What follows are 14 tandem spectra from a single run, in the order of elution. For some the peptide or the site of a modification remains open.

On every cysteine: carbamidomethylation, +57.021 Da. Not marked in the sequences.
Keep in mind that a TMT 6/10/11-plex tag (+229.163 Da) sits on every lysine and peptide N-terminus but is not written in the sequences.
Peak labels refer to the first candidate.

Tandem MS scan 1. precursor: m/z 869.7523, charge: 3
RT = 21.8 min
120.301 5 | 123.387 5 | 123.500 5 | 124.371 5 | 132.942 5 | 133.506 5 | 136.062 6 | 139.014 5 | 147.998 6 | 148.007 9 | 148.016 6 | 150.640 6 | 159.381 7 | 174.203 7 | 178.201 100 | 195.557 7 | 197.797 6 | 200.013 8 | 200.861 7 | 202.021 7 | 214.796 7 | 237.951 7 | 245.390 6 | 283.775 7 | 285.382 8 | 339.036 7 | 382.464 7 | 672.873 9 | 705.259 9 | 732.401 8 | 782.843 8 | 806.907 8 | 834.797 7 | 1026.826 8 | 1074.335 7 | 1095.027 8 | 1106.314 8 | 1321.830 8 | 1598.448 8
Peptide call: no confident match
Observed mass: 2606.235 Da

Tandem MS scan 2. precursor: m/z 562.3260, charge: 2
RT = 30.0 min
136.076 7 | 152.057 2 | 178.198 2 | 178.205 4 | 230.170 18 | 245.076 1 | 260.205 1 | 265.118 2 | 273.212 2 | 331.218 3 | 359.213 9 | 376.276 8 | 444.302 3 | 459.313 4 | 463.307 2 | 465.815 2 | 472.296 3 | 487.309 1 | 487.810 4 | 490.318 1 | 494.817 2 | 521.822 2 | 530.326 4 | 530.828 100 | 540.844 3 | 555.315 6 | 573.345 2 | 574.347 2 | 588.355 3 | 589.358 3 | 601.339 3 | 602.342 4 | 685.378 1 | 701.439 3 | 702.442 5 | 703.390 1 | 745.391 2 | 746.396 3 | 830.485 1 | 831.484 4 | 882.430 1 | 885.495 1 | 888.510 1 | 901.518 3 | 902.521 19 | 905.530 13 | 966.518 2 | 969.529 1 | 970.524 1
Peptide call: not identified
Observed mass: 1122.637 Da

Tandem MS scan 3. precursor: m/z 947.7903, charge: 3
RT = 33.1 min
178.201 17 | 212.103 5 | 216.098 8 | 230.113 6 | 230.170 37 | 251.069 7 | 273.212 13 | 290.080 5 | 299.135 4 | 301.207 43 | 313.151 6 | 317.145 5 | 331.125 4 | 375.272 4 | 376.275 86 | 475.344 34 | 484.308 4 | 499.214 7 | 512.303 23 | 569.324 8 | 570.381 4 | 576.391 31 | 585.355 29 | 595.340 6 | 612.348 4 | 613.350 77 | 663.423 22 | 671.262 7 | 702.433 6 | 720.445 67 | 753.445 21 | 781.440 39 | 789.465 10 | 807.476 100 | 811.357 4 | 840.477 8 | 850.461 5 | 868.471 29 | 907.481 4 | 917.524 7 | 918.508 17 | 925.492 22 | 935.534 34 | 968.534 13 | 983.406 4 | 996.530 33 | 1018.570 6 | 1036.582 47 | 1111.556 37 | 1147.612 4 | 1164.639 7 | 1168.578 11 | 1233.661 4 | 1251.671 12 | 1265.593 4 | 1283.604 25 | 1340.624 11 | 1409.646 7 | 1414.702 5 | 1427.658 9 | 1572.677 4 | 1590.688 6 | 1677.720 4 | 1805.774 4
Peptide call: unassigned
Observed mass: 2840.349 Da

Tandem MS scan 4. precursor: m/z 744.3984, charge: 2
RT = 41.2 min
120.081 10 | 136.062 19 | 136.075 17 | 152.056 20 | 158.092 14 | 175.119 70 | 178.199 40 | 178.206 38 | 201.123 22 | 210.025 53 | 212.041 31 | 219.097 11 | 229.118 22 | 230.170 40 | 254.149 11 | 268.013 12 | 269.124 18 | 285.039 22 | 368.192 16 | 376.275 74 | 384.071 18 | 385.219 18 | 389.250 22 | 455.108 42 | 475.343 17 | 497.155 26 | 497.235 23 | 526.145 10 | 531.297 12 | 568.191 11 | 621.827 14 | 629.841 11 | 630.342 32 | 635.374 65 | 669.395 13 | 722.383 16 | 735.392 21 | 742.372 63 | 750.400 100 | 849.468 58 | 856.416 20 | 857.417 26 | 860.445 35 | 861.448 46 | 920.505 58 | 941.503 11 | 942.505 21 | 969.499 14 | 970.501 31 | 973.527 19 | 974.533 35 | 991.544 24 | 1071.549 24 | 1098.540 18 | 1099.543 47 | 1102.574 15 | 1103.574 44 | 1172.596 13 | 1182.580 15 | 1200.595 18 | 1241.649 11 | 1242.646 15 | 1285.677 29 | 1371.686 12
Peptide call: none found
Observed mass: 1486.782 Da

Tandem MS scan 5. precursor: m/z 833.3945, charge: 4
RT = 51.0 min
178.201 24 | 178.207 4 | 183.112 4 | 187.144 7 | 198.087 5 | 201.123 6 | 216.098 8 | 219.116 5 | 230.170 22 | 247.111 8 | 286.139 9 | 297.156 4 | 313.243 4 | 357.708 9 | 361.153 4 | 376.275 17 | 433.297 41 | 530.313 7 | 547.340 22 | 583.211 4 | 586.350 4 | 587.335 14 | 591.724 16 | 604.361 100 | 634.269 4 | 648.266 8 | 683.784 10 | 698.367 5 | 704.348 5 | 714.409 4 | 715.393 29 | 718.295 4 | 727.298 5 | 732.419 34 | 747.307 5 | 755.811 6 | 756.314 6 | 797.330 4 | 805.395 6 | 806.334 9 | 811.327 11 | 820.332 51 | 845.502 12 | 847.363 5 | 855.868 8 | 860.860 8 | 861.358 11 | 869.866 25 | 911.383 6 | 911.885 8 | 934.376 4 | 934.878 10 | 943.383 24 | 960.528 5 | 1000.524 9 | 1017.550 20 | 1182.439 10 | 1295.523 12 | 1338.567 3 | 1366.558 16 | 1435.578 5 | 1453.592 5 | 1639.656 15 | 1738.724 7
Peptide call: none found
Observed mass: 3329.549 Da

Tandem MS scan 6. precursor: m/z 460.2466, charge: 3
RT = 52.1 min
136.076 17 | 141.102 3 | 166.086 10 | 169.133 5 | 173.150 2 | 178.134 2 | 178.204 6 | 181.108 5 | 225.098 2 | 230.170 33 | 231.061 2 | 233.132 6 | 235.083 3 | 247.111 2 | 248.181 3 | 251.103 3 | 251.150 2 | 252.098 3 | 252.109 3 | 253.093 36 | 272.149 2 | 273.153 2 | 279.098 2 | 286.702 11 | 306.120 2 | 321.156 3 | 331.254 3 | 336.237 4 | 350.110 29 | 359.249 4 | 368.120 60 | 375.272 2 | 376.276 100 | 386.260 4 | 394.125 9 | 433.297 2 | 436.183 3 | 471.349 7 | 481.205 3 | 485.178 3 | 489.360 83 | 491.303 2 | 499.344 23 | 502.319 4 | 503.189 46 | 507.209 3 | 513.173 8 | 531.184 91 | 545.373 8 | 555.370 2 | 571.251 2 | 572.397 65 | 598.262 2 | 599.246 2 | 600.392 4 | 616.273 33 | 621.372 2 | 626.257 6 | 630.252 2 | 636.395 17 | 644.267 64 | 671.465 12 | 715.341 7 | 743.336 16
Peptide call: not identified
Observed mass: 1377.718 Da

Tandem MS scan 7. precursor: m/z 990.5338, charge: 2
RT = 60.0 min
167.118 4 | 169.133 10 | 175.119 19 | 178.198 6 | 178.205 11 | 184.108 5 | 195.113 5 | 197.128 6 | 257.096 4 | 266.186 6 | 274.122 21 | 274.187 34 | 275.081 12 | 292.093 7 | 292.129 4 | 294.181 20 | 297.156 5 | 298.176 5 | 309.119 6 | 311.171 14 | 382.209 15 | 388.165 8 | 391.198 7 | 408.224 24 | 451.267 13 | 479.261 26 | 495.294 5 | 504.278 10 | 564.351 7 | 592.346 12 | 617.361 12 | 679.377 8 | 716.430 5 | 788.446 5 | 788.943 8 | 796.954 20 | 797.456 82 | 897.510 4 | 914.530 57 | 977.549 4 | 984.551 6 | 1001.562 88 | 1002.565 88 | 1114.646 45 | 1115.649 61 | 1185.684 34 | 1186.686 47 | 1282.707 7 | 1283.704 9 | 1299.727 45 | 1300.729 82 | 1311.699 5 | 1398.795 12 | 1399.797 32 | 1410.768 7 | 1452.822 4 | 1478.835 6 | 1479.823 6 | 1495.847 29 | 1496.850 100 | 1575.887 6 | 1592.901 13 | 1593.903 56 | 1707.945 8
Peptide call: unidentified
Observed mass: 1979.053 Da

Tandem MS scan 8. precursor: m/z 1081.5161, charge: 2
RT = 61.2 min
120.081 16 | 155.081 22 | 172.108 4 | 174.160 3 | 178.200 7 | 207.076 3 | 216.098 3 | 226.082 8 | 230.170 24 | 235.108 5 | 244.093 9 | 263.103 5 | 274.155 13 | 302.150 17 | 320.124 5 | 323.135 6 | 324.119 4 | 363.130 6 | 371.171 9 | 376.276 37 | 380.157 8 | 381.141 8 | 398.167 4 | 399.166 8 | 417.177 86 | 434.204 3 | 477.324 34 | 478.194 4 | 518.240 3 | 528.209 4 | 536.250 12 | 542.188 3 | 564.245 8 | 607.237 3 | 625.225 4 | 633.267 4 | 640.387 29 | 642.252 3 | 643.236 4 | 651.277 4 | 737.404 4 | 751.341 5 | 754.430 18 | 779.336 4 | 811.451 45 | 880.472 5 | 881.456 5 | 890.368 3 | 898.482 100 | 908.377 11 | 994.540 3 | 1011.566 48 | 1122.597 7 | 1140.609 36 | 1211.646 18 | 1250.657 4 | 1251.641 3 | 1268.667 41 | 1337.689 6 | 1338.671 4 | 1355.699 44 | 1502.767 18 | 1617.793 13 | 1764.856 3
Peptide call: none found
Observed mass: 2161.018 Da

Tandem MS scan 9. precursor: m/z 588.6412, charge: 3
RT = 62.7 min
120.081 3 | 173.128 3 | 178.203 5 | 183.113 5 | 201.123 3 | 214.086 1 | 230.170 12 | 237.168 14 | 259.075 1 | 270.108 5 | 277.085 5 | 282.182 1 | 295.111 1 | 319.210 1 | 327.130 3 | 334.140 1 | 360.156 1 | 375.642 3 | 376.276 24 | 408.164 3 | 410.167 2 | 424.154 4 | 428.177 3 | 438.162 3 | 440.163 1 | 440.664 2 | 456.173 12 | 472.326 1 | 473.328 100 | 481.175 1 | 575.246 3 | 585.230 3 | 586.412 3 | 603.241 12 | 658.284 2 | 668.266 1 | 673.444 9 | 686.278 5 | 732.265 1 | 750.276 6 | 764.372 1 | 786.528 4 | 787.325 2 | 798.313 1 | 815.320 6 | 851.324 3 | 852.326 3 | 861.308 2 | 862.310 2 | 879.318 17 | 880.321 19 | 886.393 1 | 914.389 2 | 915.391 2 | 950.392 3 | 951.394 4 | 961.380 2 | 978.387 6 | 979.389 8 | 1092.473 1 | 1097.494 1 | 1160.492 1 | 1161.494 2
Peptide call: no peptide assigned
Observed mass: 1762.902 Da

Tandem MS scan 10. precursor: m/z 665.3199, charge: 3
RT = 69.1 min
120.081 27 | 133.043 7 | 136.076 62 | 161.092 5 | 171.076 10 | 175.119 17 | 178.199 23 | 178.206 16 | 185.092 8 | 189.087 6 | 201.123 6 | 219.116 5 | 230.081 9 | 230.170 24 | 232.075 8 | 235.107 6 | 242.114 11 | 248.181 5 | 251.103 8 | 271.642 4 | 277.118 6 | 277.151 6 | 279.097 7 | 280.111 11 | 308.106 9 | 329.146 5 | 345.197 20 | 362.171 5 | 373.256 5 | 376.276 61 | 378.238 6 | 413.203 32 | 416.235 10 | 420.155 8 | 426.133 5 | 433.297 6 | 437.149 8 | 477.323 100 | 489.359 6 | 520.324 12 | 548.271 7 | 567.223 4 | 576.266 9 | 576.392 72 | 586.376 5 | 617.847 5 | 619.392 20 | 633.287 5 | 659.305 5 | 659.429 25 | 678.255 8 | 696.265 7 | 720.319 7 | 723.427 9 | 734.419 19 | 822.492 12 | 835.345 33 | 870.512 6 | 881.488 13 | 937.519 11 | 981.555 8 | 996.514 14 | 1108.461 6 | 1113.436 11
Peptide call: unknown
Observed mass: 1992.938 Da

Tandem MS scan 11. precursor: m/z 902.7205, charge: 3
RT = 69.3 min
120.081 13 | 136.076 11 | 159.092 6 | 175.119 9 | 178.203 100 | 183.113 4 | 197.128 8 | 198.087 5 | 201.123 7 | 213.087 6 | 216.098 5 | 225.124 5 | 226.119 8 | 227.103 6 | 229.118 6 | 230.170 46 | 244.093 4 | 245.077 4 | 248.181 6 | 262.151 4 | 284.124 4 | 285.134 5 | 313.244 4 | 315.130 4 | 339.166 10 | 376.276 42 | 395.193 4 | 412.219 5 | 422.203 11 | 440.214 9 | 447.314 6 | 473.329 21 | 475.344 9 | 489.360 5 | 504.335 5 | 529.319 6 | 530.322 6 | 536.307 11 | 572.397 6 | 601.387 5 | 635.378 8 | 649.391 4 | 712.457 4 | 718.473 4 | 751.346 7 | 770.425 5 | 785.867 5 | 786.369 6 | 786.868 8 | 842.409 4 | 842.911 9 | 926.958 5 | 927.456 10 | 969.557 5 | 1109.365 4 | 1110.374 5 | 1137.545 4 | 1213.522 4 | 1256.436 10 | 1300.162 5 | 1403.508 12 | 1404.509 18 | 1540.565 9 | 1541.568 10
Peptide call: unassigned
Observed mass: 2705.140 Da

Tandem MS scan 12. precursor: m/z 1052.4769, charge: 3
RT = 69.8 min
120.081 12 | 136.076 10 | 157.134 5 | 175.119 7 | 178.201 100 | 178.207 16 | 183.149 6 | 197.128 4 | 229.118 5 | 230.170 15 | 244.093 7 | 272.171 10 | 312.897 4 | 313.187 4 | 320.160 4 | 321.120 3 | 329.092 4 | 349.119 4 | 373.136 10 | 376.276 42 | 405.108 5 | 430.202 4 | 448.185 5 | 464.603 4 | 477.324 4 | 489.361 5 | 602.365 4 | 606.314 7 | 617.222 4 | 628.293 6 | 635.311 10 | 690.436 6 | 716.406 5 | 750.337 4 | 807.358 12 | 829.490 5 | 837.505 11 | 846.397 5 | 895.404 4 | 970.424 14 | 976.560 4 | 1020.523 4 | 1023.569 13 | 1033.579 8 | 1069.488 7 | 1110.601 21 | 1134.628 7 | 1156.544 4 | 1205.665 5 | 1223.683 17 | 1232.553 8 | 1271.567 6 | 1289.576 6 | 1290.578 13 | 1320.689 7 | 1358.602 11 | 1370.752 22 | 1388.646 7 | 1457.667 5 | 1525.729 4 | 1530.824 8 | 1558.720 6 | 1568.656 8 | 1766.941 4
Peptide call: unidentified
Observed mass: 3154.409 Da

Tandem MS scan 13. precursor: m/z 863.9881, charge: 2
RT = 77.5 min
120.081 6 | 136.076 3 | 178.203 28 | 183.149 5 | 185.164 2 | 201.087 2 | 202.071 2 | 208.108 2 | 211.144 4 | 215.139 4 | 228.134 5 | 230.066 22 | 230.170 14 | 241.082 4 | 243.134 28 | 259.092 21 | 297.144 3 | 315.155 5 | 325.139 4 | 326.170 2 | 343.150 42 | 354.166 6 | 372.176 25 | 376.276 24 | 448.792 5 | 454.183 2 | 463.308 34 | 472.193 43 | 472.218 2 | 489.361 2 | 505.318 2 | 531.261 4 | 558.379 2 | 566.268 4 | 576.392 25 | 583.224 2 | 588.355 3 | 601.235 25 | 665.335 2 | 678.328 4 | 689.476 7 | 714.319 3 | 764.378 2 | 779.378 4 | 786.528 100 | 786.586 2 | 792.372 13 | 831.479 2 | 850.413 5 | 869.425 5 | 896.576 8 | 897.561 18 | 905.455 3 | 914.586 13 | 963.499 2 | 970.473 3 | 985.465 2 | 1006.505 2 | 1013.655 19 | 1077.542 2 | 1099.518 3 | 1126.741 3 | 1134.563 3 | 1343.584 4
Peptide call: unidentified
Observed mass: 1725.962 Da

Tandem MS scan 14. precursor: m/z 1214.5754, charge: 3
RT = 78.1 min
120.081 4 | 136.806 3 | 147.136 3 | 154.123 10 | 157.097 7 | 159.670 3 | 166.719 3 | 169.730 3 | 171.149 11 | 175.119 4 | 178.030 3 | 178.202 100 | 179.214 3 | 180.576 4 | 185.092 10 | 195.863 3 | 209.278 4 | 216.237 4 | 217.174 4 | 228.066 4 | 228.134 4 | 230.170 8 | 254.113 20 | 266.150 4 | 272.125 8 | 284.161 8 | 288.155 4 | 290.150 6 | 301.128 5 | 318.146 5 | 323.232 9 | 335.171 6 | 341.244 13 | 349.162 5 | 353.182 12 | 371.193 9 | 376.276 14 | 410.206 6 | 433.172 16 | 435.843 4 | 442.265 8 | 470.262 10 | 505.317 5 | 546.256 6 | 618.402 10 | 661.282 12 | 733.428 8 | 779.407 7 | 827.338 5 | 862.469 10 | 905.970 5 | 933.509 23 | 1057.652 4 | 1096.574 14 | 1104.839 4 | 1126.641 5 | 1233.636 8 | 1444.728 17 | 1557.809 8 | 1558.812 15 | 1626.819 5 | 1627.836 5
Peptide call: no peptide assigned
Observed mass: 3640.704 Da

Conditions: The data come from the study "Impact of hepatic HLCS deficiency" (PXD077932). The sample analysed here came from Mus musculus. The sample: run type: fraction series; material: liver; genotype: Hlcs floxed; time: 24 h fasted; tmt mix: eGFP-injected control and iCre-injected Hlcs liver knockout; fraction: 18. Digestion protease: trypsin. Fragmentation: HCD; instrument: Orbitrap Fusion Lumos.